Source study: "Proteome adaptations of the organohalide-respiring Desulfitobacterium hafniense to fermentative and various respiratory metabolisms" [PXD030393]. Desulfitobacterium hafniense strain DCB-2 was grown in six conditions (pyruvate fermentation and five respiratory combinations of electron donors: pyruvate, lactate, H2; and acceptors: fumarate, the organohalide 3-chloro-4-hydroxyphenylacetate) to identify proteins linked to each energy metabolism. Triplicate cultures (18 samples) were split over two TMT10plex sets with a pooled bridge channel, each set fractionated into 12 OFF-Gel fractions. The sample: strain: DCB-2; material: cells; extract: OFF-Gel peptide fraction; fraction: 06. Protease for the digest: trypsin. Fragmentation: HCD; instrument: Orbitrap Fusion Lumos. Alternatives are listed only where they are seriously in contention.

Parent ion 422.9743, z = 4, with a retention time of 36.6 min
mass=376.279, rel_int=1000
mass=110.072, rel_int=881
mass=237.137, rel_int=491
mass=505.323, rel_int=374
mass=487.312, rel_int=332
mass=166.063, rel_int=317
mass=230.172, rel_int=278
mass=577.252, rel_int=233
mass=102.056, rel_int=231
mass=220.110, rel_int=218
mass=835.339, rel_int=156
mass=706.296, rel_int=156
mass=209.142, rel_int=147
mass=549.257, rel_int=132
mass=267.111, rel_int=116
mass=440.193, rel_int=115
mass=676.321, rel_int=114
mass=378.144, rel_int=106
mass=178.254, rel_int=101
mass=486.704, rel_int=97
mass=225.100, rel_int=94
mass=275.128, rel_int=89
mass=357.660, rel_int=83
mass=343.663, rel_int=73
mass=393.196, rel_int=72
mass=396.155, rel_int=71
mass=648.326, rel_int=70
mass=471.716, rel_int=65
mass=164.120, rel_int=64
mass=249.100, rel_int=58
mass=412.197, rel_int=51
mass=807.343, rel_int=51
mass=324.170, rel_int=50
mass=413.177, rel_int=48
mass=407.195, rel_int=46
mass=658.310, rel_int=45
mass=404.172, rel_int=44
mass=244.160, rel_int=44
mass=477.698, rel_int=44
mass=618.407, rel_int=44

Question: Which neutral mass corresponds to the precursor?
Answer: 1687.868 Da, obtained as 4 × (m/z − 1.00728).

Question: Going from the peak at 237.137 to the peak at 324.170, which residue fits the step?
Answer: Between the peaks lies a gap of 87.033, matching serine (S), for which the residue mass is 87.032.

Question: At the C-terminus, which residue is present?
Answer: Lysine, K.

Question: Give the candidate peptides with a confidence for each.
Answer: VHSSQHHEELEK(+229.16)
How sure: very strong, 99%

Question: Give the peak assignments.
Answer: 376.28: y1+ | 505.32: y2+ | 618.41: y3+ | 237.14: b2+ | 324.17: b3+ | 676.32: b6+ | 407.20: b7++ | 471.72: b8++ | 487.31: y2-H2O+ | 244.16: y2-H2O++ | 658.31: b6-H2O+ | 209.14: a2+ | 648.33: a6+ | 225.10: HS internal | 249.10: HE-H2O internal | 267.11: HE internal | 275.13: HH internal | 378.14: HEE-H2O internal | 396.16: HEE internal | 404.17: HHE internal | 440.19: HSSQ internal | 102.06: imm. E | 110.07: imm. H | 230.17: tag ion

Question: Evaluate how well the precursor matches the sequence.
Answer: Expected m/z 422.9693; deviation +11.8 ppm.

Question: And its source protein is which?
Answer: t-SNARE coiled-coil homology domain-containing protein (Dhaf_2019, B8FRE1), residues 61 to 72.

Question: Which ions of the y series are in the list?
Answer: y1, y2 and y3.